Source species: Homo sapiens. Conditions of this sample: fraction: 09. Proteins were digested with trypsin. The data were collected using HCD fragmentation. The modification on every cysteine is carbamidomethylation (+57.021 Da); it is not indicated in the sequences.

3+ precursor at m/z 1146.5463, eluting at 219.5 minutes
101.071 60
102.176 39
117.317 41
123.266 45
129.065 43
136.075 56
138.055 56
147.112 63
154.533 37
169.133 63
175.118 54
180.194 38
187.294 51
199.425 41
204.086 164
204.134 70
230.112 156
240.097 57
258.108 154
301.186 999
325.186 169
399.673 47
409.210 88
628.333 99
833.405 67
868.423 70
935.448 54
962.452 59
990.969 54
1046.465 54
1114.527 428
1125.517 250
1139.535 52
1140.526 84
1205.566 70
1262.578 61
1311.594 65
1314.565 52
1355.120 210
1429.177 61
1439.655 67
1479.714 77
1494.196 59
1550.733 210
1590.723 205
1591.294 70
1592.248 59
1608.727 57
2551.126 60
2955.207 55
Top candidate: QEPVQFGEIGGHTQIN(deam)YVQWYECGTTIPGK (uncertain, 45%); or QEPVQFGEIGGHTQ(deam)INYVQWYECGTTIPGK (outside chance, 25%); or QEPVQFGEIGGHTQINYVQWYECGTTIPGK selected as M+1 (outside chance, 10%)
Observed mass: 3436.617 Da
Fragment annotation under the best match: 101.071 a1, 136.075 immonium Y, 147.112 y1, 204.134 y2, 230.112 a2, 240.097 b2-H2O, 258.108 b2, 301.186 y3, 325.186 PVQ internal, 833.405 y8, 962.452 y9, 990.969 b18-H2O^2, 1125.517 y10, 1139.535 y19-H2O^2, 1140.526 precursor-H2O^3, 1205.566 y21^2, 1262.578 b12-NH3, 1311.594 y11, 1355.120 y24^2, 1439.655 y12, 1590.723 y28^2, 1608.727 b28-H2O^2